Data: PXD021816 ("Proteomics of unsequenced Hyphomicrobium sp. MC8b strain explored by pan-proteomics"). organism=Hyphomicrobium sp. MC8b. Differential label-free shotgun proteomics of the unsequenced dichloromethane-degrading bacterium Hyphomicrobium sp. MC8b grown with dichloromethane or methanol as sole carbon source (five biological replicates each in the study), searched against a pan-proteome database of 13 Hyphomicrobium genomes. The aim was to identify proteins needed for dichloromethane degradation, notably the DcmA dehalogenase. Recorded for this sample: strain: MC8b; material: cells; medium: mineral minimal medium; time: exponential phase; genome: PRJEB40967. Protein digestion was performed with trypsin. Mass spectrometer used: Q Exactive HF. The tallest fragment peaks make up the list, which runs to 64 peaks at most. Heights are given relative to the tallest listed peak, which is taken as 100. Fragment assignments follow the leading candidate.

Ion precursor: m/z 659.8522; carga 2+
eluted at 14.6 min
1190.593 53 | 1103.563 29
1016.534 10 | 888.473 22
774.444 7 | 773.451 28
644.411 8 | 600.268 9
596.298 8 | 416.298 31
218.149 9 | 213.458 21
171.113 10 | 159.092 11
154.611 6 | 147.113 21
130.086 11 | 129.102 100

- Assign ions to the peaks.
  147.113	y1 +K
416.298	y3 +RL
644.411	y5 +ID
773.451	y6 +E
888.473	y7 +D
1016.534	y8 +Q
1103.563	y9 +S
1190.593	y10 +S
129.102	y1-18
130.086	y1-17

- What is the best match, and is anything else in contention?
  KSSQDEIDRLK 99%

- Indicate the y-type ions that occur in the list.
  y1, y3, y5, y6, y7, y8, y9 and y10.

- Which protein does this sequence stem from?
  Colicin import membrane protein (SAMN04488557_4039, A0A1I7NWH4, Hyphomicrobium facile), residues 70 to 80.

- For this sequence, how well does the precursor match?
  The theoretical value, m/z 659.8517, yields a relative error of +0.8 ppm.